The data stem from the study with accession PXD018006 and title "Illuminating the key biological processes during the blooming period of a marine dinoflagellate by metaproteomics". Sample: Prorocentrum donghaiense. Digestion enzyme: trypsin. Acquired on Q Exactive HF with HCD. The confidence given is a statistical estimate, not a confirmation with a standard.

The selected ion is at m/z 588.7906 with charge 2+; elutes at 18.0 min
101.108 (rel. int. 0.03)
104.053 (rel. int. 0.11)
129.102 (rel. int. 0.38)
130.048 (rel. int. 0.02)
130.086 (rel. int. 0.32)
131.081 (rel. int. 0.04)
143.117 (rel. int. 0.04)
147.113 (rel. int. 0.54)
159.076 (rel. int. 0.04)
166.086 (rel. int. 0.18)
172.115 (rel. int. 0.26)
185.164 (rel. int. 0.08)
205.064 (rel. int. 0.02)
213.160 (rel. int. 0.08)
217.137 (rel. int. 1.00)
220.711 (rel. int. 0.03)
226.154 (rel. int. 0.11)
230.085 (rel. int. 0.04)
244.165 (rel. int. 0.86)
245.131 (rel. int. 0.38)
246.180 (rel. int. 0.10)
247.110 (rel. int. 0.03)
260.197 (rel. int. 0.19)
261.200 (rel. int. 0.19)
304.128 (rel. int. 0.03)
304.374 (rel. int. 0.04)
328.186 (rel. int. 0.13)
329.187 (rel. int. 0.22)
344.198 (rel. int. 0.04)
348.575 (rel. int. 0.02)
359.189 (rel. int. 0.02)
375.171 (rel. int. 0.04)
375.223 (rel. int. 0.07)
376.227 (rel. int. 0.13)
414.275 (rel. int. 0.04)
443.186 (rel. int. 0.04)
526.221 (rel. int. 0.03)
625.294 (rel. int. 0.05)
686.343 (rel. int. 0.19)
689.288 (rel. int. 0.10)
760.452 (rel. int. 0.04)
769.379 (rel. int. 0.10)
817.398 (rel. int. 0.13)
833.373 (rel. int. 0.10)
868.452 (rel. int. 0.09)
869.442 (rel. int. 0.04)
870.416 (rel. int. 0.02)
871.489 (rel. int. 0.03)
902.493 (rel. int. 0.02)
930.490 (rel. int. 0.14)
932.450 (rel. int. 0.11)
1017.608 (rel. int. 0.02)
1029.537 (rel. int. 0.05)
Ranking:
#1 MIVM[Oxidation]GAQADPK	99%
Modified residues: oxidation on M4; Theoretical neutral mass: 1175.5679 Da; Precursor mass error: -1.0 ppm; Bond coverage: 6 of 10; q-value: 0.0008; Order taken from the database: M1-I2, G5-A8
Fragment ions: [(217.137, "a2"), (244.165, "y2"), (147.113, "y1"), (245.131, "b2"), (129.102, "y1-H2O"), (130.086, "y1-NH3"), (686.343, "y7"), (226.154, "y2-H2O"), (932.450, "y9"), (104.053, "M immonium"), (769.379, "y8-CH4SO"), (833.373, "y8"), (868.452, "y9-CH4SO"), (185.164, "int(IV-CO)"), (213.160, "int(IV)"), (344.198, "b3"), (375.171, "int(VM[Oxidation]GA)"), (247.110, "int(VM[Oxidation])"), (304.128, "int(VM[Oxidation]G)"), (101.108, "K immonium"), (205.064, "int(M[Oxidation]G)"), (359.189, "y3")]